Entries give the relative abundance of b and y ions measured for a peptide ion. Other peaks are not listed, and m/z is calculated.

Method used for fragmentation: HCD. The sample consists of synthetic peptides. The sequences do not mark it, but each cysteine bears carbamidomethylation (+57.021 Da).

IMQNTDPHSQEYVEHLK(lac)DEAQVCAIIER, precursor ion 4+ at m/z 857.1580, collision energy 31
175.119 999 y1
245.132 712 b2
301.187 10 y5^2+
304.162 248 y2
373.190 349 b3
417.246 330 y3
487.233 20 b4
530.330 505 y4
588.281 146 b5
601.367 559 y5
661.339 24 y16^3+
703.308 383 b6
876.090 19 y21^3+
905.397 84 b15^2+
937.420 86 b8
1024.452 112 b9
1041.490 60 b26^3+
1059.562 37 y9
1084.504 50 b27^3+
1119.510 148 b18^2+
1152.510 10 b10
1184.031 75 b19^2+
1219.550 72 b20^2+
1283.579 95 b21^2+
1303.631 358 y11
1333.114 109 b22^2+
1362.158 85 y22^2+
1444.616 15 b12
1448.647 36 b24^2+
1470.196 17 y24^2+

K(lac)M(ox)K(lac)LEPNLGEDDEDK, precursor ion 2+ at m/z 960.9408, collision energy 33
147.113 73 y1
262.140 92 y2
348.159 347 b2
548.275 271 b3
621.236 103 y5
661.359 145 b4
807.300 267 y7
1131.480 999 y10
1373.607 123 y12
1573.723 154 y13

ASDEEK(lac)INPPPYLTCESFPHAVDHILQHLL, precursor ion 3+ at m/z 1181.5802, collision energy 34
274.103 209 b3
382.245 641 y3
403.146 360 b4
510.303 124 y4
532.189 341 b5
623.388 368 y5
732.305 999 b6
736.472 155 y6
845.389 285 b7
873.531 635 y7
959.432 287 b8
988.557 160 y8
1158.663 153 y10
1295.722 140 y11
1392.775 513 y12

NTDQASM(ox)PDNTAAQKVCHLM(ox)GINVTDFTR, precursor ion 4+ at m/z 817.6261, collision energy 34
175.119 433 y1
216.098 619 b2
331.125 81 b3
423.235 672 y3
459.183 183 b4
530.221 118 b5
538.262 362 y4
617.253 134 b6
639.310 999 y5
738.378 296 y6
852.421 649 y7
965.505 159 y8
1022.527 909 y9

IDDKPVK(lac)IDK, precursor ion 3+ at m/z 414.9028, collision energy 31
147.113 211 y1
229.118 85 b2
236.624 2 b4^2+
262.140 166 y2
285.150 17 b5^2+
344.145 9 b3
375.224 104 y3
386.234 73 y6^2+
434.742 9 b7^2+
450.282 220 y7^2+
472.240 7 b4
507.795 202 y8^2+
548.798 2 b9^2+
565.309 777 y9^2+
575.340 132 y4
668.361 6 b6
674.408 77 y5
771.461 999 y6
868.477 32 b7
899.556 22 y7
1014.583 1 y8

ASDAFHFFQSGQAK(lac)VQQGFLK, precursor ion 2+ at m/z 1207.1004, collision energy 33
147.113 482 y1
260.197 524 y2
274.103 386 b3
345.140 340 b4
407.265 305 y3
464.287 557 y4
592.345 360 y5
629.268 999 b6
720.404 855 y6
776.336 931 b7
819.472 356 y7
923.405 463 b8
961.500 284 y16^2+
1051.463 393 b9
1138.495 215 b10
1275.706 254 y11
1323.575 317 b12
1362.738 369 y12
1394.612 397 b13
1594.729 470 b14

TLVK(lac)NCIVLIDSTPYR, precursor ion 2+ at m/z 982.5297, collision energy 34
175.119 418 y1
215.139 852 b2
314.207 126 b3
435.235 355 y3
514.324 80 b4
536.283 101 y4
623.315 999 y5
628.366 106 b5
738.342 497 y6
851.426 382 y7
964.510 649 y8
1063.578 785 y9
1176.662 389 y10

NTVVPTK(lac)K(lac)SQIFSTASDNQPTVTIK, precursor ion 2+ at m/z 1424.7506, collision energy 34
147.113 97 y1
216.098 730 b2
315.166 999 b3
361.245 182 y3
414.235 139 b4
460.313 142 y4
658.413 799 y6
900.515 259 y8
1102.574 228 y10
1173.611 180 y11
1361.691 158 y13
1508.759 233 y14
1621.843 174 y15

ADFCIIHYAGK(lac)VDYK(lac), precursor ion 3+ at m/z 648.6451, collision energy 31
110.071 390 y1^2+
187.071 999 b2
334.140 728 b3
382.197 7 y2
462.737 5 y7^2+
544.269 67 y8^2+
596.293 4 y4
612.798 699 y9^2+
669.340 5 y10^2+
674.821 7 b11^2+
720.339 3 b6
805.898 11 y12^2+
879.432 38 y13^2+
924.467 17 y7
936.945 7 y14^2+
1087.531 7 y8
1148.519 35 b10
1224.589 77 y9

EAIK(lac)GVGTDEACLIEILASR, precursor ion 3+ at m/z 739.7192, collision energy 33
175.119 300 y1
201.087 102 b2
262.151 125 y2
333.188 442 y3
446.272 410 y4
559.356 401 y5
670.377 66 b6
688.399 999 y6
801.483 825 y7
914.567 250 y8
1072.516 108 b10
1145.635 56 y10

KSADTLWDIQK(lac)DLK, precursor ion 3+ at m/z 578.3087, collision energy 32
147.113 999 y1
216.134 128 b2
260.197 380 y2
287.171 183 b3
352.203 28 y5^2+
375.224 463 y3
402.198 267 b4
408.745 212 y6^2+
459.222 77 b8^2+
503.246 316 b5
575.340 240 y4
616.330 683 b6
666.364 36 y10^2+
703.398 292 y5
802.409 279 b7
816.483 411 y6
917.436 461 b8
931.509 570 y7
1030.520 44 b9
1117.589 222 y8
1158.579 11 b10

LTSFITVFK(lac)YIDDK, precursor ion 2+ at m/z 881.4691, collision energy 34
147.113 474 y1
215.139 321 b2
262.140 158 y2
302.171 84 b3
377.167 82 y3
449.239 98 b4
490.251 119 y4
562.324 121 b5
653.314 319 y5
853.430 190 y6
1000.499 999 y7
1099.567 243 y8
1200.615 554 y9
1313.699 194 y10